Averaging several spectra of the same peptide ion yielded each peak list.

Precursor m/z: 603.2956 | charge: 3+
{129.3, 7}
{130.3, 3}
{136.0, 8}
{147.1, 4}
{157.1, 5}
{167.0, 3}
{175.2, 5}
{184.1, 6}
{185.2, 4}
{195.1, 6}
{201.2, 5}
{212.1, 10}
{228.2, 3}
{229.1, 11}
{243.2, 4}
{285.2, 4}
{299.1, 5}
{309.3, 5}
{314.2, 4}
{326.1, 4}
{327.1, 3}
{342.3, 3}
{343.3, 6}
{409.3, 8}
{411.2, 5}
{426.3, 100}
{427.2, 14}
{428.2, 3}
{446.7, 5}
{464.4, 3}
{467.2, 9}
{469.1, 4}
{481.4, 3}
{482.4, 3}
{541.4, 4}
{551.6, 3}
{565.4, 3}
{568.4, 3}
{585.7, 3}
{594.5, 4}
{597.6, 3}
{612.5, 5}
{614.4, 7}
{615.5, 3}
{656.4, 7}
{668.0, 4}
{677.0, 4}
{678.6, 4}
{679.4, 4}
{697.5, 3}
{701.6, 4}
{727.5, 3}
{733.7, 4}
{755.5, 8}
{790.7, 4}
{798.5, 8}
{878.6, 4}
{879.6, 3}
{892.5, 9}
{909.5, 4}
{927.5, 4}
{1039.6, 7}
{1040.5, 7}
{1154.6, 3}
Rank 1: NNNLEALFHVDDPGPR
Match confidence: 0.99
Mods: none
Formula: C78H118N24O26
Bond coverage: 10 of 15
What each peak is: {"175.2": "y1", "201.2": "a2", "212.1": "b2-NH3", "229.1": "b2", "343.3": "b3", "409.3": "y4-NH3", "426.3": "y4", "427.2": "y4 isotope", "541.4": "y5", "612.5": "y11++", "677.0": "y12++", "755.5": "y7", "790.7": "y14++", "892.5": "y8", "1039.6": "y9"}

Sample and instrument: The material is from Zea mays. Peptide fragmentation: HCD. MS2 resolution: low (0.5 m/z tolerance).